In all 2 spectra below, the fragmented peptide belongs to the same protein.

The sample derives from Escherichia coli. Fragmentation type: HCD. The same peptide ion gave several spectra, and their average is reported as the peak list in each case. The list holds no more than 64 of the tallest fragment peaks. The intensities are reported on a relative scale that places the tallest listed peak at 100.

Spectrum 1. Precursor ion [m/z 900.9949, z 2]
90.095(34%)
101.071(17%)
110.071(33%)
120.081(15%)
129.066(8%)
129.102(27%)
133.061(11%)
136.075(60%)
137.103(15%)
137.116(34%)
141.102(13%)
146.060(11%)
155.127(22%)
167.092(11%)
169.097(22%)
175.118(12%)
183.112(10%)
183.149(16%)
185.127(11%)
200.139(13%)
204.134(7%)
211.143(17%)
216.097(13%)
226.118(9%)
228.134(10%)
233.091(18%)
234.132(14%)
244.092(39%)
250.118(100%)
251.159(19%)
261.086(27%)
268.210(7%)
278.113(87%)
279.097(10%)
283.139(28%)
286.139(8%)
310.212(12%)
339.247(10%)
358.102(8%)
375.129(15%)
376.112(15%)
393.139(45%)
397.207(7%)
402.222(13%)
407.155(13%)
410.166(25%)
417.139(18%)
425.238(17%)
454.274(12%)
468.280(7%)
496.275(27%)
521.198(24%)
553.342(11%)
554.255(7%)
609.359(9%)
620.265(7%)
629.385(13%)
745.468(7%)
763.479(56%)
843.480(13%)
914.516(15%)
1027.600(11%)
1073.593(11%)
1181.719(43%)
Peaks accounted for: 250.12 (a2), 278.11 (b2), 136.08 (imm Y), 763.48 (y7), 393.14 (b3), 1181.72 (y11), 244.09 (internal DQ), 137.12 (y1-18), 283.14 (internal PAN), 496.28 (internal PIVDA), 261.09 (b2-17), 521.20 (b4), 169.10 (internal PA), 155.13 (y1), 251.16 (internal NK[+8.0142]), 101.07 (imm Q), 425.24 (internal PIVD), 211.14 (internal PI), 183.15 (internal PI-28), 376.11 (b3-17), 375.13 (b3-18), 407.16 (internal YDQ), 141.10 (internal PA-28), 629.39 (internal PANK[+8.0142]PI), 200.14 (internal QV-28), 216.10 (internal DQ-28), 454.27 (y4), 310.21 (internal PIV), 185.13 (internal AI), 553.34 (y5), 279.10 (internal YD), 228.13 (internal QV), 339.25 (y3), 609.36 (internal PIVDAI), 286.14 (internal VDA), 268.21 (y2), 745.47 (y7-18), 620.27 (b5)
Peptide: NYDQVPANK[+8.0142]PIVDAIK[+8.0142] (99%)

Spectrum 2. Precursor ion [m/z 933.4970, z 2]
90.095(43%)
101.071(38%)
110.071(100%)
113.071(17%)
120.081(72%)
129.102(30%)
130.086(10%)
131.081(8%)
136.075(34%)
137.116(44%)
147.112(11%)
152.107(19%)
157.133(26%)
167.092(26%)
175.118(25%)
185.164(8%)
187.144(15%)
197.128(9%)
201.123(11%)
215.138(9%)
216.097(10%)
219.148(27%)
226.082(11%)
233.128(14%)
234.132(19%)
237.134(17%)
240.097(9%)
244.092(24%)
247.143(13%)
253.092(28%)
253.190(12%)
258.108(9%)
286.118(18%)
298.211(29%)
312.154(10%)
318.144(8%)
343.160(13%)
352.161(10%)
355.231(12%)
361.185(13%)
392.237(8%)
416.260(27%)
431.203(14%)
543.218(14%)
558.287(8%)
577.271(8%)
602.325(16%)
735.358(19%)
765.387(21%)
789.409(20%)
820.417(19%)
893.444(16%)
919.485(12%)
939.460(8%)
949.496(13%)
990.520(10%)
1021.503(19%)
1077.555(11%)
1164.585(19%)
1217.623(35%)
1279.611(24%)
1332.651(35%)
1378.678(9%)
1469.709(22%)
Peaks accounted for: 110.07 (imm H), 101.07 (imm Q), 1332.65 (y11), 1217.62 (y10), 136.08 (imm Y), 298.21 (b3), 416.26 (y4), 157.13 (a2), 175.12 (y1), 244.09 (internal GEG), 1469.71 (y12), 765.39 (y7), 1021.50 (y9), 735.36 (y12^2), 602.33 (y6), 893.44 (y8), 226.08 (internal GEG-18), 352.16 (internal VHD), 577.27 (internal HDK[+68.0262]Q)
Peptide: IAIVHDK[+68.0262]QQYGEGLAR (99%)

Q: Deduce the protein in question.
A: Leu/Ile/Val-binding protein (livJ, P0AD96).

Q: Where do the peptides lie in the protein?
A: IAIVHDKQQYGEGLAR (164-179), NYDQVPANKPIVDAIK (274-289).

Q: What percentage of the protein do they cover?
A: Covered residues: 32/367 (9%).